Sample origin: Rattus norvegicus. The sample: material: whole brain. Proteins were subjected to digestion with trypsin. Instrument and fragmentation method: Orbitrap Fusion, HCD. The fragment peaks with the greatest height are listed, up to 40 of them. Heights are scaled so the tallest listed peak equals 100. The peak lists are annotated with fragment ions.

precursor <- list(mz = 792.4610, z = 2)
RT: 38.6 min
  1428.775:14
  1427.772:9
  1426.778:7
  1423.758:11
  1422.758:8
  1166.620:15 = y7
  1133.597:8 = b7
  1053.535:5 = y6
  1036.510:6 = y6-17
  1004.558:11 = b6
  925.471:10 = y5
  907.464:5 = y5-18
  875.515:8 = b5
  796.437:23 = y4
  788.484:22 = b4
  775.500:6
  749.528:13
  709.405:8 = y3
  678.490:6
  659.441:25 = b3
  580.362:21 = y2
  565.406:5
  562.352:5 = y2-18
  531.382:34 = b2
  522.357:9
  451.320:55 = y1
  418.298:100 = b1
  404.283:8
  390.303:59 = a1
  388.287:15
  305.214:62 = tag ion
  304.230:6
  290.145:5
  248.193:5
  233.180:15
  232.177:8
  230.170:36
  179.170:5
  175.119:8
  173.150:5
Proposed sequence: [+304.2071]-ILQESEEK[+304.2071]
Confidence in the match: 99%
PTMs: a TMTpro tag on the N-terminus and a TMTpro tag on K8; Precursor error: +0.7 ppm; Matched intensity: 70%; Cleavages seen: 7 of 7; Organism: Rattus norvegicus; Residues whose order the peaks leave open: none